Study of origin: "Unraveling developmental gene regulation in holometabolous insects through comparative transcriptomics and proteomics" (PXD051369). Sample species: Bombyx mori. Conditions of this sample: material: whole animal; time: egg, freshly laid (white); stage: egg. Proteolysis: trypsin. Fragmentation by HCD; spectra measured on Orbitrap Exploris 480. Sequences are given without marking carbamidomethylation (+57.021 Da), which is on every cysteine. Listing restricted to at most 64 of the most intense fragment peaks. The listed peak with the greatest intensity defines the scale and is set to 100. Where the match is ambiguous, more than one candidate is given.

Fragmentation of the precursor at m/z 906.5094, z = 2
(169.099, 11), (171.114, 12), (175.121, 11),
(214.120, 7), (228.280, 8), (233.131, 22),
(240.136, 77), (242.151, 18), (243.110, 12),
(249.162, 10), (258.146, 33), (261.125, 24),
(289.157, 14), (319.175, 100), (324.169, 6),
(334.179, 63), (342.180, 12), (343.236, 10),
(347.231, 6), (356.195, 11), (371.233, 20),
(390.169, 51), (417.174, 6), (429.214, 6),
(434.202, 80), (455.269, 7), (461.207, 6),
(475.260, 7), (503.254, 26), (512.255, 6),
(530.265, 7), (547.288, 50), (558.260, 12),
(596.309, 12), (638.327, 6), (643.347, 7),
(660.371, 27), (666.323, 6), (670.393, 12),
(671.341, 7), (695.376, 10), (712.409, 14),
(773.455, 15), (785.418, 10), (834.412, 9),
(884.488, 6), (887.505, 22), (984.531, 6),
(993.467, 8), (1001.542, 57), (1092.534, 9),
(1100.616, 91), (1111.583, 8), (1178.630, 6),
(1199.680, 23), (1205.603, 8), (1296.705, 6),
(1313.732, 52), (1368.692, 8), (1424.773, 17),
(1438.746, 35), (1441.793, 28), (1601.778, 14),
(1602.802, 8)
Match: GSIIQNVVNNLIIDGSR (99%)
Residues whose order the peaks leave open: G1-I3, G15-S16
Annotation: {"y1": 175.121, "y3": 319.175, "y4": 434.202, "y5": 547.288, "y6": 660.371, "y7": 773.455, "y8": 887.505, "y9": 1001.542, "y10": 1100.616, "y11": 1199.680, "y12": 1313.732, "y13": 1441.793, "b3": 258.146, "b4": 371.233, "b7": 712.409, "y4-NH3": 417.174, "y5-NH3": 530.265, "y6-NH3": 643.347, "y9-NH3": 984.531, "y12-NH3": 1296.705, "y13-NH3": 1424.773, "b3-H2O": 240.136, "b6-NH3": 596.309, "b7-NH3": 695.376, "a4": 343.236, "int NV": 214.120, "int IQ": 242.151, "int QN": 243.110, "int QNV": 342.180, "int IQN": 356.195}